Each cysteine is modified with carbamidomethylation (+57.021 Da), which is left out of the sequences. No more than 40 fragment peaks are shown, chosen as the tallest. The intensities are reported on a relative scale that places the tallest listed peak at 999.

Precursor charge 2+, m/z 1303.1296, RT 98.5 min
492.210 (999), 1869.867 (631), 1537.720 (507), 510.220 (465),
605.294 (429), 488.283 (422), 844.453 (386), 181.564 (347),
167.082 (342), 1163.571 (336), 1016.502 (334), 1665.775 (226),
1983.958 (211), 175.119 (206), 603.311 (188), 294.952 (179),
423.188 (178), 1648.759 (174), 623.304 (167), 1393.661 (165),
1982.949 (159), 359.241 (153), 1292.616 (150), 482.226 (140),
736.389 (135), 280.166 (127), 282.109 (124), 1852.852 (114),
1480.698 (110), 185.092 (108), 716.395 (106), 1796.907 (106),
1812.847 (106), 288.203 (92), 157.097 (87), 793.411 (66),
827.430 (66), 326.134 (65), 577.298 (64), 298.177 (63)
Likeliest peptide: [Gln->pyro-Glu]-QVDPSLLGFQGSTEFGDQLDEALR (0.99)
Calculated monoisotopic mass: 2604.2344 Da
Error: +3.9 ppm
Intensity explained: 91%
Protein match: Carbamoyl phosphate synthase arginine-specific large chain (CPA2, P03965)
Location: 418-441
Observed mass: 2604.245 Da
Stretches of unproven order: Q1-D3, G16-D17
Peaks accounted for: 157.097: internal PS-CO, 167.082: internal PS-H2O, 175.119: y1, 185.092: internal PS, 280.166: internal PSL-H2O, 288.203: y2, 298.177: internal PSL, 326.134: b3, 359.241: y3, 423.188: b4, 482.226: a5, 488.283: y4, 492.210: b5-H2O, 510.220: b5, 603.311: y5, 605.294: b6-H2O, 623.304: b6, 716.395: y6, 736.389: b7, 793.411: b8, 827.430: y7-NH3, 844.453: y7, 1016.502: y9, 1163.571: y10, 1292.616: y11, 1393.661: y12, 1480.698: y13, 1537.720: y14, 1648.759: y15-NH3, 1665.775: y15, 1812.847: y16, 1852.852: y17-NH3, 1869.867: y17, 1982.949: y18, 1983.958: y18 isotope

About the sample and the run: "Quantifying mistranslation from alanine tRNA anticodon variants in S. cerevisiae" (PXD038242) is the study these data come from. Taxonomy: Saccharomyces cerevisiae. Recorded for this sample: material: cells; medium: medium lacking leucine and uracil. The protease used was trypsin. Mass spectrometer Orbitrap Eclipse, fragmentation HCD.